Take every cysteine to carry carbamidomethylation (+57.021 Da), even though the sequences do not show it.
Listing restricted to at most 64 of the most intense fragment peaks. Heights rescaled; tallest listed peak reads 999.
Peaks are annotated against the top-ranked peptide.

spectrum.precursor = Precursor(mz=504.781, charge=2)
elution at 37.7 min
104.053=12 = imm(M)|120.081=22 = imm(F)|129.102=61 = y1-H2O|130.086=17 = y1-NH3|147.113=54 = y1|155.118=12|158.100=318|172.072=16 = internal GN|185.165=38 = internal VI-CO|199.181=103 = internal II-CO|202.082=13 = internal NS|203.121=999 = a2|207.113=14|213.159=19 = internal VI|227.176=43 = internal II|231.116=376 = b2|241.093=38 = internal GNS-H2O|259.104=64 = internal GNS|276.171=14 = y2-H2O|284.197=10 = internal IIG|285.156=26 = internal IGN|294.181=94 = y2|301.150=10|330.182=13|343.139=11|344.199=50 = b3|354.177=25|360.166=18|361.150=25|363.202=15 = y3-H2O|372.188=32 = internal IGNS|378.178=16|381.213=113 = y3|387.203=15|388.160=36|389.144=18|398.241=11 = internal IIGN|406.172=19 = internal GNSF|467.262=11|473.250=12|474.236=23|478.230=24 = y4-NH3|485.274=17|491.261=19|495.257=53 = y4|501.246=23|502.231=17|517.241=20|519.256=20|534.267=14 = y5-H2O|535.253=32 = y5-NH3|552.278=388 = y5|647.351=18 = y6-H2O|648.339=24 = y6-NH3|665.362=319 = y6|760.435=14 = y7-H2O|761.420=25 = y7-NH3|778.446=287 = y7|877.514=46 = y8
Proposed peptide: MVIIGNSFK - 99%
Modified residues: none | Molecular formula: C46H77N11O12S | Theoretical neutral mass: 1007.5474 Da | Residues the ladder does not order: none

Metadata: Recorded for this sample: run type: standard. Precursors were fragmented using HCD. Origin: chemical peptide synthesis.